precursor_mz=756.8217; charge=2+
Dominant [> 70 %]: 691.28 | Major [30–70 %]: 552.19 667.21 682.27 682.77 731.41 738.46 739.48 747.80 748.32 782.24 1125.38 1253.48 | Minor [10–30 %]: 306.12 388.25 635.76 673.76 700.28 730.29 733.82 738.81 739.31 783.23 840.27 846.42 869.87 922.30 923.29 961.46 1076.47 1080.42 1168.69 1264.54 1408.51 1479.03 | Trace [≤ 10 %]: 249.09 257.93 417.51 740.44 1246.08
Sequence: (pyro)-QHGMDDDGTGQKQI (confidence 0.99)
Modifications: cyclisation to pyroglutamate on the N-terminus | Molecular formula: C60H93N19O25S | Monoisotopic mass: 1511.6311 Da | Error: -1.5 ppm | Intensity explained: 69% | Protein: Gelsolin (GSN, P06396) | Position in protein: 436-449 | Species: Homo sapiens | Stretches of unproven order: Q1-H2, G8-Q11
Peak annotations: 249.09 is b_2; 306.12 is b_3; 388.25 is y_3; 552.19 is b_5; 667.21 is b_6; 682.27 is b_13-H2O++; 682.77 is b_13-NH3++; 691.28 is b_13++; 731.41 is y_7; 747.80 is parent-H2O++; 748.32 is parent-NH3++; 782.24 is b_7; 846.42 is y_8; 922.30 is b_9-H2O; 923.29 is b_9-NH3; 961.46 is y_9; 1076.47 is y_10; 1125.38 is b_11; 1253.48 is b_12; 1264.54 is y_12

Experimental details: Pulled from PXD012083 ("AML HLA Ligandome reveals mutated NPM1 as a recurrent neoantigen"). Sample from Homo sapiens. Conditions of this sample: material: peripheral blood mononuclear cells; clinical group: acute myeloid leukemia; extract: HLA-bound peptides (immunoprecipitation). Proteolytic digestion was not part of the sample preparation. MS2 fragmentation method: CID.